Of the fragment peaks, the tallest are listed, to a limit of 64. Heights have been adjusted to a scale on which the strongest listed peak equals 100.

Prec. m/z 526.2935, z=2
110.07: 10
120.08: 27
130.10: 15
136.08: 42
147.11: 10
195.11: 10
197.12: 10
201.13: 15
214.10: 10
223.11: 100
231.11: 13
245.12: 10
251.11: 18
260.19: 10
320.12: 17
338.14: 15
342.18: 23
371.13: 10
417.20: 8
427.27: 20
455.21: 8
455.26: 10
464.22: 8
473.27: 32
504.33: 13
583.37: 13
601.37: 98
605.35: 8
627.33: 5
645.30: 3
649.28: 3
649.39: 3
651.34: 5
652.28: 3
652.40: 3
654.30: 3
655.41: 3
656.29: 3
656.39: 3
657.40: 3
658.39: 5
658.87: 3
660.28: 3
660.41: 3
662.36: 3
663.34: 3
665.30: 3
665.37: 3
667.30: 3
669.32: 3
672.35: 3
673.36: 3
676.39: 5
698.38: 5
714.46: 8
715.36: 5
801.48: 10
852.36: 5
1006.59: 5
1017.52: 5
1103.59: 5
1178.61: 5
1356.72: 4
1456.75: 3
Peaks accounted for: y1 +K 147.11, y2 +L 260.19, y5 +PPF 601.37, y6 +L 714.46, y7 +S 801.48, b3 +SYS 338.14, b3-H2O 320.12, a2 223.11, internal LPPF 455.26, imm F 120.08, imm Y 136.08
Candidate sequences:
1. SYSLPPFLK (98%)
Modifications: none | Mass error: -2.4 ppm | Matched intensity: 49% | Bonds covered: 5 of 8 | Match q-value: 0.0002 | Protein's organism: Oryctolagus cuniculus | Observed mass: 1050.572 Da

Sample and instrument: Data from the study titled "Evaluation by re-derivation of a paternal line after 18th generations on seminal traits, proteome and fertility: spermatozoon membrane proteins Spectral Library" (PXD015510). The sample is from Oryctolagus cuniculus cuniculus. Proteolysis: trypsin. Spectra from TripleTOF 5600.